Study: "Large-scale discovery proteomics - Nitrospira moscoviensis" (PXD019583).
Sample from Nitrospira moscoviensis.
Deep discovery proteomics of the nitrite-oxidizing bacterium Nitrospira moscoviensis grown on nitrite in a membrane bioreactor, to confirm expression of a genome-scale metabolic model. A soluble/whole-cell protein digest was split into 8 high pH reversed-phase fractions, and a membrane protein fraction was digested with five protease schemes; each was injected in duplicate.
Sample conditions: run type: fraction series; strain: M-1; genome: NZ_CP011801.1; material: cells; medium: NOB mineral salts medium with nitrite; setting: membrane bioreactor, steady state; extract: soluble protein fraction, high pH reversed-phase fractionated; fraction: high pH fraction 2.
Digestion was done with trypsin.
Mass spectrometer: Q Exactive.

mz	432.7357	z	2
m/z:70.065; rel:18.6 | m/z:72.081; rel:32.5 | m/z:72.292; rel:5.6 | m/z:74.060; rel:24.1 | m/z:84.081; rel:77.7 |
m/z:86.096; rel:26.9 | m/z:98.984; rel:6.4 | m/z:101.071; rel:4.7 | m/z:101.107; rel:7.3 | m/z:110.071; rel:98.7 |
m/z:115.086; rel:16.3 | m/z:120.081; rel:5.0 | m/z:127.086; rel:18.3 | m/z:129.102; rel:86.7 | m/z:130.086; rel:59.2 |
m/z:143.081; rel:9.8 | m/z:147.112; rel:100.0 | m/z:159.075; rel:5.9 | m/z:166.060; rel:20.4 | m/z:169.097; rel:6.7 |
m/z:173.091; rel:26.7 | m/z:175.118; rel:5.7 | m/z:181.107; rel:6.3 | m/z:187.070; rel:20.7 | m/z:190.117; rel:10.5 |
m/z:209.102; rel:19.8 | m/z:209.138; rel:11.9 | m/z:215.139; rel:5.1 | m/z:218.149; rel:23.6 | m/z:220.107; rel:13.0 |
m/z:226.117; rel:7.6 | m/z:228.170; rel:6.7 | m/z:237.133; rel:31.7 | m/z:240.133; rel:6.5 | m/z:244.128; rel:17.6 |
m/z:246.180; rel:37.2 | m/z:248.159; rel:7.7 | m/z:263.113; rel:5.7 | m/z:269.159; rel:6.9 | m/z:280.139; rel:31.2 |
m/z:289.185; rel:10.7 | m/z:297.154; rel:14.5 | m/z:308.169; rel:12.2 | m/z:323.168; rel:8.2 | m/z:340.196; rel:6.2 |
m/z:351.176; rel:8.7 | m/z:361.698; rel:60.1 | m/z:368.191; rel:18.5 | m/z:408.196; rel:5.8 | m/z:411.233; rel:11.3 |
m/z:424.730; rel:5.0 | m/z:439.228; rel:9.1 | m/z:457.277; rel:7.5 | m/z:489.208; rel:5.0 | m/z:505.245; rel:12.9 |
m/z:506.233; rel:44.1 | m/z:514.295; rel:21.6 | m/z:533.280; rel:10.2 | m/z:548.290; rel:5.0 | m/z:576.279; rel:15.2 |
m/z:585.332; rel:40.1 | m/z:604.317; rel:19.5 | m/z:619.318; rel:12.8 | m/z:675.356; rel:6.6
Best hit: [Carbamyl]-VHAGPAAAK
Reliability: 90%
Runners-up: -
Precursor mass error: -5.2 ppm
Intensity explained: 61%
Source protein: Uncharacterized protein (NITMOv2_4475, A0A0K2GIZ3)
Protein positions: 103-111
Species: Nitrospira moscoviensis
Measured neutral mass: 863.457 Da
Residues the ladder does not order: none
Ions assigned: 70.065 immonium P, 72.081 immonium V, 84.081 immonium K-NH3, 101.107 immonium K, 110.071 immonium H, 115.086 a1, 129.102 y1-H2O, 130.086 y1-NH3, 143.081 b1, 147.112 y1, 169.097 internal PA, 181.107 internal HA-CO, 209.102 internal HA, 218.149 y2, 226.117 internal AGP, 240.133 internal PAA, 280.139 b2, 289.185 y3, 297.154 internal AGPA, 351.176 b3, 361.698 y8++, 408.196 b4, 457.277 y5, 505.245 b5, 514.295 y6, 585.332 y7